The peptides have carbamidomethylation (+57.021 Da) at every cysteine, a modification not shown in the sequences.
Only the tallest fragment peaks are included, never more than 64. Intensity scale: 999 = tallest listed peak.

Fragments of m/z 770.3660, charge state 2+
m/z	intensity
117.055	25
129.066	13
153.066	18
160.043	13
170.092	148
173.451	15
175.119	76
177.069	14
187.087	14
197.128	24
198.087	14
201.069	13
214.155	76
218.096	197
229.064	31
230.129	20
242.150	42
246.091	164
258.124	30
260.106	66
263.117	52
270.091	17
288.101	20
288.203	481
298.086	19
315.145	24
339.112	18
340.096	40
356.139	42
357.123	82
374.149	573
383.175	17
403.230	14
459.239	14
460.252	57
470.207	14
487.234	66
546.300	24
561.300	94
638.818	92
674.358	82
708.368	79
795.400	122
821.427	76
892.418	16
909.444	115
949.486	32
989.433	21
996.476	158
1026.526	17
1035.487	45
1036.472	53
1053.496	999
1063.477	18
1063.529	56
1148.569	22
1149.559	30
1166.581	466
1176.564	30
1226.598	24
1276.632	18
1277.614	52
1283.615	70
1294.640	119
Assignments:
y1 +R	175.119
y2 +I	288.203
y3 +D	403.230
y4 +G	460.252
y5 +T	561.300
y6 +F	708.368
y7 +S	795.400
y8 +N	909.444
y9 +S	996.476
y10 +G	1053.496
y11 +I	1166.581
y12 +Q	1294.640
b2 +NM	246.091
b3 +Q	374.149
b4 +I	487.234
y8-NH3	892.418
y10-H2O	1035.487
y10-NH3	1036.472
y11-H2O	1148.569
y11-NH3	1149.559
y12-H2O	1276.632
y12-NH3	1277.614
y12-H2O++	638.818
b2-NH3	229.064
b3-H2O	356.139
b3-NH3	357.123
b4-NH3	470.207
a2	218.096
a4	459.239
int(QI-CO)	214.155
int(QI)	242.150
int(MQ)	260.106
Suggested sequence: NMQIGSNSFTGDIR (prob. 99%)
Modifications: none; Elemental formula: C63H102N20O23S; Mass error: +1.8 ppm; Explained intensity: 81%; Cleavages seen: 12 of 13; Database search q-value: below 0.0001; Source protein: Hydrogenase-4 component B, membrane subunit (hyfB, A0AA86E077); Residues: 552-565; Neutral mass: 1538.717 Da; Order not shown by the fragments: N1-M2

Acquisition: Species in the dataset: Sulfurospirillum multivorans and Sulfurospirillum cavolei NBRC 109482. Recorded for this sample: material: cells; extract: crude extract, short SDS gel cleanup. Proteolysis was carried out with trypsin. Fragmentation by HCD; spectra measured on Orbitrap Fusion.